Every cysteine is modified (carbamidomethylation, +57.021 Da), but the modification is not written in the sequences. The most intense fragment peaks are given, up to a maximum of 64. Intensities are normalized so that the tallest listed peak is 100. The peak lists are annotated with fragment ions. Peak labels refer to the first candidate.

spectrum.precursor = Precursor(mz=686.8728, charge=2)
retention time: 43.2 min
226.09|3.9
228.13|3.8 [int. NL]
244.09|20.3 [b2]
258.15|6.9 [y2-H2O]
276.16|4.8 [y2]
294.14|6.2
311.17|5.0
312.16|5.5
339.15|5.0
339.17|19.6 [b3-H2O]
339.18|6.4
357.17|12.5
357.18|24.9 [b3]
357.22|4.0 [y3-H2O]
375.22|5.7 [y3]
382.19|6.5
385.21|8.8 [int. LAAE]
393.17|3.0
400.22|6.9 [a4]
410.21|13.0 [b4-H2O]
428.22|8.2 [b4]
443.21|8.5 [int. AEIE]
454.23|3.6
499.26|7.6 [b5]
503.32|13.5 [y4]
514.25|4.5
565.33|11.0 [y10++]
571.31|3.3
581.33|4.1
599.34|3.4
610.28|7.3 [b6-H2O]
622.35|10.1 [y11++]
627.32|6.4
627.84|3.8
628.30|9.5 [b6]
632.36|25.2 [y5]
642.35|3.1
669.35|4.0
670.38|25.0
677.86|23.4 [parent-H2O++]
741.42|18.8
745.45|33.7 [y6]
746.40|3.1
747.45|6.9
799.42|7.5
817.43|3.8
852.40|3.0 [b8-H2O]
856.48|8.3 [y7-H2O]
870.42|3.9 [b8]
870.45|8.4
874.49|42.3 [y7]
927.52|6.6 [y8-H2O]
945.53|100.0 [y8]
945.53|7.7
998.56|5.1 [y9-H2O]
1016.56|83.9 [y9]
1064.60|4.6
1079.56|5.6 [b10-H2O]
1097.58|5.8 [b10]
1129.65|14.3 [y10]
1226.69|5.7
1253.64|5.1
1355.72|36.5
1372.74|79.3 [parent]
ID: ENLAAEIEKVEK
Estimated probability: 99%
PTMs: none
Calculated monoisotopic mass: 1371.7246 Da
Error: +4.7 ppm
Matched intensity: 74%
Order not shown by the fragments: E11-K12

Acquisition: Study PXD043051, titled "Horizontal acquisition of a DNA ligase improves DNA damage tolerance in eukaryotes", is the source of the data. The biological material was derived from Adineta vaga. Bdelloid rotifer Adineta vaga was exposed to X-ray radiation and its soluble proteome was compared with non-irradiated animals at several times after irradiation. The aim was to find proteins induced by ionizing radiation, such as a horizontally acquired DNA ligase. Sample conditions: material: whole animal soluble protein extract. The proteins were cleaved with trypsin. The mass spectrometer used for acquisition was timsTOF Pro.